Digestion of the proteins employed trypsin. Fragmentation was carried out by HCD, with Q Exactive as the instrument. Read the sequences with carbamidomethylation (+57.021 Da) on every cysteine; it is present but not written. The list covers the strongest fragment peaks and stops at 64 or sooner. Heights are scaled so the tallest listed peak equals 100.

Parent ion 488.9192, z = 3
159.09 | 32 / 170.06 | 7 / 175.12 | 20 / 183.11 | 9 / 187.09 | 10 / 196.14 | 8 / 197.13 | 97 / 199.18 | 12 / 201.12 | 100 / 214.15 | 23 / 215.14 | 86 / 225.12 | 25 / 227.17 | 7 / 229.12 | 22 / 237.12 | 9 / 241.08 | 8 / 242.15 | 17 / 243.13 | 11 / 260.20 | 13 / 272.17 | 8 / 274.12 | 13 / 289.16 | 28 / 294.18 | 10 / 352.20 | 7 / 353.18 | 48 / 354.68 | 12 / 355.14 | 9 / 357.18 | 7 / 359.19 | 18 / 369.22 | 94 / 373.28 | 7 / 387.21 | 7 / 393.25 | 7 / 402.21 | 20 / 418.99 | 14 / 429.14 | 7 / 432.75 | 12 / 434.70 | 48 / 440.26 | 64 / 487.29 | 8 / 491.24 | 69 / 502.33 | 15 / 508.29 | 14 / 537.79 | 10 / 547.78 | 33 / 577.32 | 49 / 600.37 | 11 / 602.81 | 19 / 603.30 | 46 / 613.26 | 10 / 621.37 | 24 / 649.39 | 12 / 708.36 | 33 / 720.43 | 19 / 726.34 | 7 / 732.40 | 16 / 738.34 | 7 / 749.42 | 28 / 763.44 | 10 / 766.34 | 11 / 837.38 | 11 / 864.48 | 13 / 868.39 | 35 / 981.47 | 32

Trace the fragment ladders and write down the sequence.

For precursor m/z 488.9192 and charge 3+: neutral mass 1463.736 Da.

From a start of water plus a proton (19.018), the y ions read from the C-terminal end:
y1 175.12: +156.10 = R
y2 272.17: +97.05 = P
y3 369.22: +97.05 = P
y4 440.26: +71.04 = A
y5 577.32: +137.06 = H
y6 708.36: +131.04 = M
y7 868.39: +160.03 = C(+57.02)
y8 981.47: +113.08 = L/I
Gap from the last y ion to MH+: 483.27 = an open gap

Together the steps give <483.27>LCMHAPPR, with each open stretch written as its mass. L stands for leucine or isoleucine, which have the same mass.

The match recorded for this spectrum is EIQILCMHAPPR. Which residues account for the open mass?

483.27 Da is EIQI, whose residues add up to 483.269.
Whole peptide: calculated 1463.738 Da, measured 1463.736.

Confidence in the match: almost certain, 99%
Annotated peaks:
y1	175.12
int IL-28	199.18
int IQ-28	214.15
a2	215.14
b2-18	225.12
int IL	227.17
int IQ	242.15
b2	243.13
y2	272.17
int LC	274.12
y5^2	289.16
y3-17	352.20
b3-18	353.18
y6^2	354.68
y3	369.22
int ILC	387.21
int CMH	429.14
y7^2	434.70
y4	440.26
y8^2	491.24
y9^2	547.78
y5	577.32
y10-17^2	603.30
y6	708.36
y7	868.39
y8	981.47